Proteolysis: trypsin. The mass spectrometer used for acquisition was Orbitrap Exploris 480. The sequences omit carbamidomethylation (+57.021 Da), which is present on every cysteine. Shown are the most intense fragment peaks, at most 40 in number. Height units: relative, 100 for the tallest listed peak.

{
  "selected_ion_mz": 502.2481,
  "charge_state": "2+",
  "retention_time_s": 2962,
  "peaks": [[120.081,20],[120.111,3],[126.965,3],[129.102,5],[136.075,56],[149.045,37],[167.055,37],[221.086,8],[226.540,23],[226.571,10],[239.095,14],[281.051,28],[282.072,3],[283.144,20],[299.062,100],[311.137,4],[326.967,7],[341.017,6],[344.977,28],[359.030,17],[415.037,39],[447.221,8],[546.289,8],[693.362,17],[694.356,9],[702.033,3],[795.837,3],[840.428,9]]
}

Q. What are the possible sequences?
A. YFFVNGEK
Est. probability: 0.99

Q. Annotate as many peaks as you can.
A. 120.081 F immonium; 129.102 y1-18; 136.075 Y immonium; 283.144 a2; 311.137 b2; 447.221 y4; 546.289 y5; 693.362 y6; 840.428 y7

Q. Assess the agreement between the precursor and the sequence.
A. The deviation from the calculated m/z of 502.2478 is +0.6 ppm.

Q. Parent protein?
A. Endo-beta-N-acetylglucosaminidase D (SAMN02745226_01500, A0A1M7T3B2), residues 399 to 406.

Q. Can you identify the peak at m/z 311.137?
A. The peak at m/z 311.137 belongs to b2, i.e. the first 2 residues (YF), charge 1+.

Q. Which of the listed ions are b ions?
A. b2.